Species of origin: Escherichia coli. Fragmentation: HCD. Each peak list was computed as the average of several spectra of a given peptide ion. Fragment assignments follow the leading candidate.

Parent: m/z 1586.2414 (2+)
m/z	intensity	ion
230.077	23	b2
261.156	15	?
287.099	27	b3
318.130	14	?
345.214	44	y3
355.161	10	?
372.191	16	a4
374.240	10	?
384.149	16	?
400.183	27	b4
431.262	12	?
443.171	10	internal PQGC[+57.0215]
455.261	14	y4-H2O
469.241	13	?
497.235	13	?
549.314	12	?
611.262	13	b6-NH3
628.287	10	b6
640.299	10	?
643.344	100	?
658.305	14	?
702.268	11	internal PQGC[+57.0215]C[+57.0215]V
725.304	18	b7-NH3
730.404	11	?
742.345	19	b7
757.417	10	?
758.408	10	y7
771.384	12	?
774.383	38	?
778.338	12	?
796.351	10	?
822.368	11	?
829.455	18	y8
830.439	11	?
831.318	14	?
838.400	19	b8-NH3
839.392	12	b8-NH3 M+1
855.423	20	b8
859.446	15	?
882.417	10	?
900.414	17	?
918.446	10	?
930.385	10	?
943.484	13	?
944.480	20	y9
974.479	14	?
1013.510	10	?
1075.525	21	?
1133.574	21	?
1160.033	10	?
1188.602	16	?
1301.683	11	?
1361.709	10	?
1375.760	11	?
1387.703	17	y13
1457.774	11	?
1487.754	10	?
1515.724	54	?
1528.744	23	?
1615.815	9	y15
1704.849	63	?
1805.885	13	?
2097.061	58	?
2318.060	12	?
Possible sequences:
  NDGLIDNLPQGC[+57.0215]C[+57.0215]VEVAC[+57.0215]LVDAN[+0.9840]GIQPTK (probable, 90%)
Monoisotopic mass: 3170.4682 Da
Bonds covered: 12 of 28